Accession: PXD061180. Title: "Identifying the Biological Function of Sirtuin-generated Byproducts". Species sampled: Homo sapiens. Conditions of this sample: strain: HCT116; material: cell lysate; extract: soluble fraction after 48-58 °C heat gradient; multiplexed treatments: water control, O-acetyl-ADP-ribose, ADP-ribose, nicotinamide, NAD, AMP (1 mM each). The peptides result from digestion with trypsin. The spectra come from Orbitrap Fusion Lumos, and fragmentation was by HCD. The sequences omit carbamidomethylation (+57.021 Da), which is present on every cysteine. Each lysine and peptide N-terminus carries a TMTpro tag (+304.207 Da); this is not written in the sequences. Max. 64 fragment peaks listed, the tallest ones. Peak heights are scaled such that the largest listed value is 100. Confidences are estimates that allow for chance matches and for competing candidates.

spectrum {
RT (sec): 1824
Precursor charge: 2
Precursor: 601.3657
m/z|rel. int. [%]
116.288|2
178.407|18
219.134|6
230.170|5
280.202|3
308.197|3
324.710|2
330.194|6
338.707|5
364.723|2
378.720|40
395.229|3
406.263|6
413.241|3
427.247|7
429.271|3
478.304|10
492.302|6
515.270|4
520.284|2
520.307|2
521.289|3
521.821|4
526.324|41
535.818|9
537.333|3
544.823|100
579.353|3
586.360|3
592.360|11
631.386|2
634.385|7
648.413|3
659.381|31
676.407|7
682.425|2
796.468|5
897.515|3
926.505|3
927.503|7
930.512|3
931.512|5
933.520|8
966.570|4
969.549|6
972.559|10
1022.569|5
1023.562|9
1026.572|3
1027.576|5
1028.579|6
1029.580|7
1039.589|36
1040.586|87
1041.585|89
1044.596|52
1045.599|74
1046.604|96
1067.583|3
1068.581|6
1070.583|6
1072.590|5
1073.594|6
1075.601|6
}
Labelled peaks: {"219.13": "y2+", "429.27": "y4+", "526.32": "y5+", "682.43": "y6+", "796.47": "y7+", "406.26": "b1+", "520.31": "b2+", "676.41": "b3+", "492.30": "b6++", "535.82": "b7++", "659.38": "b3-NH3+", "378.72": "b4-NH3++", "427.25": "b5-NH3++", "966.57": "b6-NH3+", "648.41": "a3+", "592.36": "precursor-H2O++", "308.20": "int. PPL", "395.23": "int. PPLS"}
First choice: TNRPPLSL
Conf.: 99%
Runners-up: n/a
Modifications: only the fixed ones; Formula: C47[13C]7H93N13[15N]2O15; Calculated mass: 1200.7151 Da; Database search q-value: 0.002; From protein: Large ribosomal subunit protein eL18 (RPL18, Q07020); Position in protein: 56-63; Organism: Homo sapiens; Termini: one end was not made by the enzyme; Stretches of unproven order: P5-L6